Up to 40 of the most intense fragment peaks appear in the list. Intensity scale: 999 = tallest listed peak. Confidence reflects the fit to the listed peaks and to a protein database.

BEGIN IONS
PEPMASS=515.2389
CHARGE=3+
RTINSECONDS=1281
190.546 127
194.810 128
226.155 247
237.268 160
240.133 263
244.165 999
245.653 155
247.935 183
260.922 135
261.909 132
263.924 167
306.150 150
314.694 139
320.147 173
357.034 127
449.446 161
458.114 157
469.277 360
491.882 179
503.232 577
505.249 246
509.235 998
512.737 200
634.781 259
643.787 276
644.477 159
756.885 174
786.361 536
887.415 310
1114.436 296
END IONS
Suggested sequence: EKDFHTSDDGPAPK - 90%
Modified residues: none
Molecular formula: C66H98N18O25
Calculated mass: 1542.6951 Da
Precursor error: -0.1 ppm
Bond coverage: 6 of 13
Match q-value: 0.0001
From protein: FCP1 homology domain-containing protein (CTHT_0056880, G0SCE0)
Observed mass: 1542.695 Da
Order not shown by the fragments: E1-K2, D3-F4, S7-D9, G10-A12, P13-K14
What each peak is:
226.155 → y2-H2O
240.133 → b2-H2O
244.165 → y2
320.147 → b5-H2O^2
469.277 → y5
509.235 → p-H2O^3
512.737 → y10^2
634.781 → y12-H2O^2
643.787 → y12^2
786.361 → y8
887.415 → y9
1114.436 → b10-H2O

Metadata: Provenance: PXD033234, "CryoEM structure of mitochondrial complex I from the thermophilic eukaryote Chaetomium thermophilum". Sample: Thermochaetoides thermophila. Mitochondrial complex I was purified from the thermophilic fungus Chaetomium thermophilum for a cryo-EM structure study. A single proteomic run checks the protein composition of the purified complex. The sample: material: purified mitochondrial complex I. Cleavage enzyme: trypsin. Setup: Orbitrap Fusion Lumos, HCD.